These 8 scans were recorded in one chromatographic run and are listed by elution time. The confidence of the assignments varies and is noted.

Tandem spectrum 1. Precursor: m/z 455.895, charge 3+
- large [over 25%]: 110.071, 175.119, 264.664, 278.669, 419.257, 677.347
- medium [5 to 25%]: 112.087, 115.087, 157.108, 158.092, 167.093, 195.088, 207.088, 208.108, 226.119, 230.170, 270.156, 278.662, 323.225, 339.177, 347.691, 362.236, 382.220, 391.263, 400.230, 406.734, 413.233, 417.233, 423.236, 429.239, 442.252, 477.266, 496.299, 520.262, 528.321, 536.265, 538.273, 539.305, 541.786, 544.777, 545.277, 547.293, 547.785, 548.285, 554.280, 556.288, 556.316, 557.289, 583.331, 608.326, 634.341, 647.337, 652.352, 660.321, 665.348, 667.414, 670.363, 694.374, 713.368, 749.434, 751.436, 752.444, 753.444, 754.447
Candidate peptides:
* (tmtpro)-GGHSS(ph)PQRR (0.60)
* (tmtpro)-GGHS(ph)SPQRR (0.35)
Peak identities under the best match:
110.071: imm(H)
112.087: imm(R-NH3)
157.108: y1-H2O
158.092: y1-NH3
167.093: int. GH-CO
175.119: y1
195.088: int. GH
226.119: int. PQ
270.156: y4-NH3²⁺
278.662: b3²⁺
278.669: y4²⁺
362.236: b1
382.220: int. PQR
391.263: a2
419.257: b2
423.236: parent-H3PO4³⁺
442.252: y3-NH3
528.321: a3
539.305: y4-NH3
547.293: b8-H3PO4²⁺
556.316: b3

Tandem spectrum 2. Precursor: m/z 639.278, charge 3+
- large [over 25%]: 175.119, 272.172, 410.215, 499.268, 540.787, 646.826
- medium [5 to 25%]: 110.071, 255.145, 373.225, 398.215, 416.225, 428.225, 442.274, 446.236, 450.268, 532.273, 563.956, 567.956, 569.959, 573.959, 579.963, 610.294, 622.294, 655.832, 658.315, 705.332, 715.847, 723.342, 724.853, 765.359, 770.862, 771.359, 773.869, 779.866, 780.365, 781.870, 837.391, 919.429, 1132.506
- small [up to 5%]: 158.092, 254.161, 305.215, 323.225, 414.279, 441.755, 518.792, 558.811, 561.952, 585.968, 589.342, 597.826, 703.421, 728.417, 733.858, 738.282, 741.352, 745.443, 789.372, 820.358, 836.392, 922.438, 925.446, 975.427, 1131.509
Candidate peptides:
* (tmtpro)-HFRHDT(ph)PDSS(ph)PR (0.95)
Share of listed intensity explained: 48%
Peak identities:
110.071: imm(H)
158.092: y1-NH3
175.119: y1
254.161: y2-H2O
255.145: y2-NH3
272.172: y2
305.215: whole tag
373.225: b3²⁺
414.279: a1
428.225: y4-H3PO4
441.755: b4²⁺
442.274: b1
499.268: b5²⁺
540.787: b6-H3PO4²⁺
589.342: b2
646.826: b8-H3PO4²⁺
728.417: b3-NH3
738.282: y6
745.443: b3

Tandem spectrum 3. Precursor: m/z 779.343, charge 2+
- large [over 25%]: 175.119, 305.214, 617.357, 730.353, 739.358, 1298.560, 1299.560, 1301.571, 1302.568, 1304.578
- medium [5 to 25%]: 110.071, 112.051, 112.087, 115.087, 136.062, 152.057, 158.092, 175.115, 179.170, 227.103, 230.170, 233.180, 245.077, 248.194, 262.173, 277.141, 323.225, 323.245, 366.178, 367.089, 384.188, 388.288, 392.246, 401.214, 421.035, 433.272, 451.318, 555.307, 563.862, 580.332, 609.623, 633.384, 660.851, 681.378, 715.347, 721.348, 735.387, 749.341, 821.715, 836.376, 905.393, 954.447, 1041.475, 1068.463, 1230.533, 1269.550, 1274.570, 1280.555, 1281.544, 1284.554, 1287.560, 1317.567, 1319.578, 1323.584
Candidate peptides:
* (tmtpro)-SYS(ph)SSSSSPER (0.95)
Share of listed intensity explained: 30% | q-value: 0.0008
Peak identities:
112.087: imm(R-NH3)
158.092: y1-NH3
175.119: y1
305.214: whole tag
384.188: y3-NH3
392.246: b1
401.214: y3
555.307: b2
730.353: parent-H3PO4²⁺
749.341: y7
836.376: y8
905.393: y9-H3PO4
1068.463: y10-H3PO4

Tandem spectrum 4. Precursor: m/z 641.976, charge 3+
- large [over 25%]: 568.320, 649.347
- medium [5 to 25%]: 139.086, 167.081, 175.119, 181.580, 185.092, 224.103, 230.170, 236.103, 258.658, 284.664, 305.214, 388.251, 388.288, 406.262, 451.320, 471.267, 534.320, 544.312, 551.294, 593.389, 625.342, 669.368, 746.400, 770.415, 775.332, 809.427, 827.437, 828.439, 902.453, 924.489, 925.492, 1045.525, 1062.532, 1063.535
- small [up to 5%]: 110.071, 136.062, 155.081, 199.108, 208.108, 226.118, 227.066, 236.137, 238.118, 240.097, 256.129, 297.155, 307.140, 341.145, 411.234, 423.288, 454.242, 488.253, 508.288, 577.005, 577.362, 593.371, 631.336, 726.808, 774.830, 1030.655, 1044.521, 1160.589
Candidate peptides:
* (tmtpro)-TQDPSS(ph)PGTTPPQAR (0.80)
* (tmtpro)-TQDPS(ph)SPGTTPPQAR (0.15)
Peak identities under the best match:
155.081: int. PG
167.081: int. PS-H2O
175.119: y1
185.092: int. PS
199.108: int. TP
226.118: int. PQ
236.137: y4²⁺
238.118: int. PGT-H2O
256.129: int. PGT
284.664: y5²⁺
297.155: int. PQA
305.214: whole tag
341.145: int. QDP
406.262: b1
454.242: y4-NH3
471.267: y4
534.320: b2
551.294: y5-NH3
568.320: y5
631.336: b3-H2O
649.347: b3
669.368: y6
746.400: b4
770.415: y7
809.427: y8-H2O
827.437: y8
828.439: y8 13C
902.453: b6-H3PO4
924.489: y9
925.492: y9 13C

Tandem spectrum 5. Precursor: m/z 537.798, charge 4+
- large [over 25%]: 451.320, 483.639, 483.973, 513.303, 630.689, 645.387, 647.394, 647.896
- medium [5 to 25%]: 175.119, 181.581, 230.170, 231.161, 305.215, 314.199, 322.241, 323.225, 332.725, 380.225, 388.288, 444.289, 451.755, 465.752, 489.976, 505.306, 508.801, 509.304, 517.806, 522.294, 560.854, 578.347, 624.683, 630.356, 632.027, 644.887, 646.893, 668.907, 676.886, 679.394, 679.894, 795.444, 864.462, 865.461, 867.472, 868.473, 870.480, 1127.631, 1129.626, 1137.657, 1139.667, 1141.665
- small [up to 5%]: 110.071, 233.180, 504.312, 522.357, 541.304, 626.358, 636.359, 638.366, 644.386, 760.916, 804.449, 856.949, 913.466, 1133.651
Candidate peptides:
* (tmtpro)-RPS(ph)SSEIITEGK(tmtpro)R (0.85)
* (tmtpro)-RPSS(ph)SEIITEGK(tmtpro)R (0.05)
* (tmtpro)-RPSSS(ph)EIITEGK(tmtpro)R (0.05)
Share of listed intensity explained: 19% | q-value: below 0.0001
Peak identities under the best match:
175.119: y1
231.161: b1²⁺
305.215: whole tag
314.199: b3-H3PO4²⁺
332.725: y3²⁺
465.752: b6-H3PO4²⁺
504.312: y6²⁺
513.303: parent-H3PO4⁴⁺
522.294: b7-H3PO4²⁺
560.854: y7²⁺
795.444: y12-H3PO4²⁺

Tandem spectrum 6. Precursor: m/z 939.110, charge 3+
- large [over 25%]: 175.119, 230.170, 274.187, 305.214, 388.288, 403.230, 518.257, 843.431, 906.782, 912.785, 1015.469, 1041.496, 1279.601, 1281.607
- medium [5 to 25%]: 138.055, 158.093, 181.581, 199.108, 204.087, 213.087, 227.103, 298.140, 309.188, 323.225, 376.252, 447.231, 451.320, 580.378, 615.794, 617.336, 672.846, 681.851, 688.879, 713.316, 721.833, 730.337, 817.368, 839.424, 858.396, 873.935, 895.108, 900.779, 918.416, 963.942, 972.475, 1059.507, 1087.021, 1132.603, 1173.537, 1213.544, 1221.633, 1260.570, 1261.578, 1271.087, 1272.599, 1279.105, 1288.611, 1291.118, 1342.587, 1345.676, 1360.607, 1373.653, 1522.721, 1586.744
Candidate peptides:
* (tmtpro)-S(ph)RSLSNSNPDISGTPTSPDDEVR (0.50)
* (tmtpro)-SRS(ph)LSNSNPDISGTPTSPDDEVR (0.35)
* (tmtpro)-SRSLS(ph)NSNPDISGTPTSPDDEVR (0.05)
Peak identities under the best match:
158.093: y1-NH3
175.119: y1
274.187: y2
305.214: whole tag
309.188: b3-H3PO4²⁺
403.230: y3
518.257: y4
615.794: b8²⁺
672.846: b10-H3PO4²⁺
713.316: y6-NH3
721.833: b10²⁺
730.337: y6
817.368: y7
918.416: y8
1015.469: y9
1132.603: b8-H3PO4
1173.537: y11
1213.544: b8-NH3
1260.570: y12
1261.578: y12 13C
1373.653: y13

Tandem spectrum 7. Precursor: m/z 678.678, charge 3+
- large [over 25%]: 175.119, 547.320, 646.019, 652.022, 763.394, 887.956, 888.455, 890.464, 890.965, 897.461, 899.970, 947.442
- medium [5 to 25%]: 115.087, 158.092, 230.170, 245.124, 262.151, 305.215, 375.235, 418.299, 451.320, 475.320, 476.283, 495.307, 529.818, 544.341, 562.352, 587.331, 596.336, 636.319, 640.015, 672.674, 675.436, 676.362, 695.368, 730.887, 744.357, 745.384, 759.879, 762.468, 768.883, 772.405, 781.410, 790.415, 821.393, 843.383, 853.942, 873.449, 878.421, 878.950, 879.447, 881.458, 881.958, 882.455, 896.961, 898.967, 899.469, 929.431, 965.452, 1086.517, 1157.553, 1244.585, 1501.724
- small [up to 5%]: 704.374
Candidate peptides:
* (tmtpro)-LGSLSARS(ph)DSEATISR (0.98)
Share of listed intensity explained: 47%
Peak identities:
158.092: y1-NH3
175.119: y1
245.124: y2-NH3
262.151: y2
305.215: whole tag
375.235: y3
418.299: b1
475.320: b2
476.283: y4
495.307: b7²⁺
529.818: b8-H3PO4²⁺
544.341: b3-H2O
547.320: y5
562.352: b3
587.331: b9-H3PO4²⁺
636.319: b9²⁺
646.019: parent-H3PO4³⁺
672.674: parent-H2O³⁺
675.436: b4
676.362: y6
695.368: b11-H3PO4²⁺
730.887: b12-H3PO4²⁺
744.357: b11²⁺
745.384: y7-H2O
759.879: y15-H3PO4²⁺
762.468: b5
763.394: y7
781.410: b13-H3PO4²⁺
821.393: b13-H2O²⁺
878.421: y8
947.442: y9-H3PO4

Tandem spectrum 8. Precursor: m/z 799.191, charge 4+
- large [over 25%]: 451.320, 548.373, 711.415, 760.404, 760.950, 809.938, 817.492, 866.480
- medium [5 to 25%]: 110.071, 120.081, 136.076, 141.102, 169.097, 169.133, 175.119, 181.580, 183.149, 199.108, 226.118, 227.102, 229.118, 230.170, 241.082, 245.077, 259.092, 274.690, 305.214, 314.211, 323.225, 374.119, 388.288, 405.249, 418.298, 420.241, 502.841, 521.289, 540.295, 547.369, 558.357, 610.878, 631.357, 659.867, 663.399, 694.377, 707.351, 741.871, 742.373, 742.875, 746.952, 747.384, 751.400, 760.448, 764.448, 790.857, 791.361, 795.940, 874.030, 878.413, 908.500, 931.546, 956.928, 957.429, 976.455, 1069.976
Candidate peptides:
* (tmtpro)-K(tmtpro)VS(ph)VSESNVLLDEEVLTDPK(tmtpro) (0.90)
* (tmtpro)-K(tmtpro)VSVS(ph)ESNVLLDEEVLTDPK(tmtpro) (0.10)
Share of listed intensity explained: 58%
Peak identities under the best match:
229.118: int. LD
241.082: int. EE-H2O
245.077: int. DE
259.092: int. EE
274.690: y2²⁺
305.214: whole tag
374.119: int. DEE
451.320: y1
502.841: b4-H3PO4²⁺
548.373: y2
610.878: b6-H3PO4²⁺
659.867: b6²⁺
663.399: y3
694.377: b7-H2O²⁺
711.415: b8-H3PO4²⁺
751.400: b8-H2O²⁺
760.404: b8²⁺
760.950: b9-H3PO4²⁺
764.448: y4
809.938: b9²⁺
817.492: b10-H3PO4²⁺
866.480: b10²⁺
874.030: b11-H3PO4²⁺
931.546: b12-H3PO4²⁺

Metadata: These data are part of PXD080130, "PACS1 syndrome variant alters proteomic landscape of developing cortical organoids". Species: Homo sapiens. The sample: material: cortical organoids. The proteins underwent trypsin digestion. Data were collected with HCD fragmentation on Orbitrap Fusion Lumos.